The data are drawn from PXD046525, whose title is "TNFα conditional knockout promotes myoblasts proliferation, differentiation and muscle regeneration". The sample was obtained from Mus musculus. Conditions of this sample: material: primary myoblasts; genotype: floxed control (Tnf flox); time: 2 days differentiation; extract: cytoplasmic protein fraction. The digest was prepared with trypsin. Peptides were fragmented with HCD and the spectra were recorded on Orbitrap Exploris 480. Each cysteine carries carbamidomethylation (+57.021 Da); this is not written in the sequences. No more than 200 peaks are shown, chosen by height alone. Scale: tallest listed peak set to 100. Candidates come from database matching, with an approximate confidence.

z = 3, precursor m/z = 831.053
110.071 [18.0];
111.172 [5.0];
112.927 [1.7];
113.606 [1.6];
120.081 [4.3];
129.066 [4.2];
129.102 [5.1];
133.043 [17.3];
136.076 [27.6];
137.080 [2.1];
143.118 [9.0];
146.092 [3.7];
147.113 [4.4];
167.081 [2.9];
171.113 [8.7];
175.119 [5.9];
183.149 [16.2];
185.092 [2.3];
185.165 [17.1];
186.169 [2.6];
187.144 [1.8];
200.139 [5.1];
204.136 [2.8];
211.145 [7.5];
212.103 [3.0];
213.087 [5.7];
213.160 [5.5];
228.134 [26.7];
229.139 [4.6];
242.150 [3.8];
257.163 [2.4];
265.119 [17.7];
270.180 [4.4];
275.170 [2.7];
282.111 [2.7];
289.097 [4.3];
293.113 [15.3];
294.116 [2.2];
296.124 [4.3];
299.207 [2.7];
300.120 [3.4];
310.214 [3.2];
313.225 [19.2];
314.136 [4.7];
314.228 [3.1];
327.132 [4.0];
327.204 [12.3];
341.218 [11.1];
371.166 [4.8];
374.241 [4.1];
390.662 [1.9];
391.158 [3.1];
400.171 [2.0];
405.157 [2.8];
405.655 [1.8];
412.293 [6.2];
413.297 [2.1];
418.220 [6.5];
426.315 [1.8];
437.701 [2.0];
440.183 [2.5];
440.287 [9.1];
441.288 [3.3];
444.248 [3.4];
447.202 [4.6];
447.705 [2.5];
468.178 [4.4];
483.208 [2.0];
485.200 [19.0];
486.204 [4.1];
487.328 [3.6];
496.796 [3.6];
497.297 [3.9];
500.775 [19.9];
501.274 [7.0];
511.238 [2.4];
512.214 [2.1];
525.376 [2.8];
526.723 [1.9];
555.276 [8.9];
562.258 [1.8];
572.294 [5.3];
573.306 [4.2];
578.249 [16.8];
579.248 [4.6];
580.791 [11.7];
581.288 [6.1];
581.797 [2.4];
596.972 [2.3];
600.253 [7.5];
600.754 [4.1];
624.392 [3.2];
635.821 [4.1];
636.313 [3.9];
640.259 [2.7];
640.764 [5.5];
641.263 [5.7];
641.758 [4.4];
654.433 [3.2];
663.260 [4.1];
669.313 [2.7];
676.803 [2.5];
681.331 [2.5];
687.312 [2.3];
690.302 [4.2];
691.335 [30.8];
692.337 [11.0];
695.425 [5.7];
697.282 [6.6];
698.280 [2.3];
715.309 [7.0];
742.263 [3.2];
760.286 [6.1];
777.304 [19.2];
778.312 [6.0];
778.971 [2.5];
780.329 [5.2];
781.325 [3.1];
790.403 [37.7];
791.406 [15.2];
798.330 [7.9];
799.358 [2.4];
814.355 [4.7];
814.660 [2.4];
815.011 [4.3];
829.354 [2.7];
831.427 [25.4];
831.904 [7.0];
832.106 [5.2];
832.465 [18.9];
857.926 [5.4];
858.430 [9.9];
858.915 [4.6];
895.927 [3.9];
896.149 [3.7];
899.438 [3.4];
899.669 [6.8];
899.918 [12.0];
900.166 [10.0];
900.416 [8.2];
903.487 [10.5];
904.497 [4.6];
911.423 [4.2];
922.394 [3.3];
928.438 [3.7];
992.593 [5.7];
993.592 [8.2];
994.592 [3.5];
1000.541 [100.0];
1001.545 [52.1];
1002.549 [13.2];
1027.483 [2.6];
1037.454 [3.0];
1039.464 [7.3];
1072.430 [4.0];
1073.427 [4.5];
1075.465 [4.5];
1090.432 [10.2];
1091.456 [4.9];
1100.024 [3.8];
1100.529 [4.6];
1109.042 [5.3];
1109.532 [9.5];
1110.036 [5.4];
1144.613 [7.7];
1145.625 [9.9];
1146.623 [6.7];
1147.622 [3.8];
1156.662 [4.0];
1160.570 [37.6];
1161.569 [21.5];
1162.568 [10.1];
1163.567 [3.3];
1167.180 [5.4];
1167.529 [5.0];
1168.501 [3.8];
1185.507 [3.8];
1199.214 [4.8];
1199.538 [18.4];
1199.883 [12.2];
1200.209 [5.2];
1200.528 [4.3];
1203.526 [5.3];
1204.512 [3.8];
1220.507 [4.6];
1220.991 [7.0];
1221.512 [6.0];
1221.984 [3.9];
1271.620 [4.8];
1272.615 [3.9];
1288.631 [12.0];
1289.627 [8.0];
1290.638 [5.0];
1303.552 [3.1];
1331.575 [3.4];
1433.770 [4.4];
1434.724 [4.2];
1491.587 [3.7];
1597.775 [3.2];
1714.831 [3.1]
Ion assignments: 175.119 = y1 | 418.220 = y3 | 578.249 = y4 | 691.335 = y5 | 790.403 = y6 | 903.487 = y7 | 1000.541 = y8 | 500.775 = y8++ | 1160.570 = y9 | 580.791 = y9++ | 1288.631 = y10 | 1714.831 = y14 | 857.926 = y14++ | 1100.024 = y19++ | 293.113 = b2 | 663.260 = b6 | 777.304 = b7 | 1090.432 = b10 | 1203.526 = b11 | 1331.575 = b12 | 1072.430 = b10-H2O | 1185.507 = b11-H2O | 265.119 = a2 | 183.149 = int(PI-CO) | 185.092 = int(PD-CO) | 185.165 = int(IV-CO) | 211.145 = int(PI) | 212.103 = int(NP) | 213.087 = int(PD) | 213.160 = int(IV) | 242.150 = int(LQ) | 282.111 = int(PDS-H2O) | 289.097 = int(QC) | 296.124 = int(PDT-H2O) | 300.120 = int(PDS) | 310.214 = int(PIV) | 314.136 = int(PDT) | 327.132 = int(NPD) | 485.200 = int(PDSAN) | 555.276 = int(PDTLQ) | 715.309 = int(PDTLQC) | 133.043 = imm(C(cam)) | 136.076 = imm(Y) | 137.080 = imm(Y) iso1 | 186.169 = int(IV-CO) iso1 | 294.116 = b2 iso1 | 486.204 = int(PDSAN) iso1 | 501.274 = y8++ iso1 | 579.248 = y4 iso1 | 581.288 = y9++ iso1 | 692.337 = y5 iso1 | 778.312 = b7 iso1 | 791.406 = y6 iso1 | 858.430 = y14++ iso1 | 904.497 = y7 iso1 | 1001.545 = y8 iso1 | 1002.549 = y8 iso2 | 1073.427 = b10-H2O iso1 | 1100.529 = y19++ iso1 | 1161.569 = y9 iso1 | 1162.568 = y9 iso2 | 1163.567 = y9 iso3 | 1289.627 = y10 iso1 | 1290.638 = y10 iso2
Possible identities:
* YEPDSANPDTLQCPIVLCGWR, probability 99%
Modified residues: only the fixed ones | Theoretical neutral mass: 2490.1308 Da | Matched intensity: 51% | Cleavages seen: 13 of 20 | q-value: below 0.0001 | Organism: Mus musculus | Observed mass: 2490.137 Da | Order not fixed by the main ion series: Y1-E2, P3-A6, P8-T10, G19-W20